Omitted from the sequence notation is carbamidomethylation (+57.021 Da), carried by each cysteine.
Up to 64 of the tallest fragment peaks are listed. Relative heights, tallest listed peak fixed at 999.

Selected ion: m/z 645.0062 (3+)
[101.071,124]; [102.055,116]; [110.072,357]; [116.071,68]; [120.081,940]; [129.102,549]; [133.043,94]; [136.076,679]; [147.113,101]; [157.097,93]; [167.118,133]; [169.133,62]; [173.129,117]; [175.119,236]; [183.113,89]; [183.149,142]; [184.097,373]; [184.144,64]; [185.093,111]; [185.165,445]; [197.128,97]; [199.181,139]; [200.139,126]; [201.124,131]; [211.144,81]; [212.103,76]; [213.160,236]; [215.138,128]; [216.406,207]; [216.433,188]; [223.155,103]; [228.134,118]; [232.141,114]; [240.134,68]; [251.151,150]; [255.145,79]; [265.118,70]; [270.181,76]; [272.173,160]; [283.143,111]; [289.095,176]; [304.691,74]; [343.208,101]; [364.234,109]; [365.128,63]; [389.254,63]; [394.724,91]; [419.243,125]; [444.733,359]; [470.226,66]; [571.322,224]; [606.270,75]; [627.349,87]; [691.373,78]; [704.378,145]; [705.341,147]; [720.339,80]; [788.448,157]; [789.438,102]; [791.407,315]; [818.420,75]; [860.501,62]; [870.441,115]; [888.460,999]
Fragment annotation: 175.12: y(1)+ +R, 272.17: y(2)+ +P, 419.24: y(3)+ +F, 704.38: y(5)+ +GK(+100.02), 791.41: y(6)+ +S, 888.46: y(7)+ +P, 444.73: y(7)++, 213.16: b(2)+ +VL, 270.18: b(3)+ +G, 705.34: b(6)+ +FCQ, 818.42: b(7)+ +L, 255.15: y(2)-NH3+, 870.44: y(7)-H2O+, 185.17: a(2)+, 365.13: int. GFC, 470.23: int. PSGK(+100.02), 101.07: Imm-Q, 120.08: Imm-F, 133.04: Imm-C(cam)
Candidates, best first: {"VLGFCQLNLPSGK(+100.02)FPR": "very strong, 99%"}
Modified residues: succinylation on K13
Elemental formula: C88H137N23O24S
Error: +2.1 ppm
Backbone bonds with an ion: 10 of 15
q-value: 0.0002
Source protein: Sodium/potassium-transporting ATPase subunit alpha-2 (Atp1a2, Q6PIE5)
Species: Mus musculus
Precursor neutral mass: 1931.997 Da
Order not fixed by the main ion series: V1-L2, F4-Q6, N8-L9, G12-K13

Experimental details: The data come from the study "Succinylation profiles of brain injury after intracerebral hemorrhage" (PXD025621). Organism: Mus musculus. Protein cleavage by trypsin. Fragmentation by HCD; spectra measured on Q Exactive HF.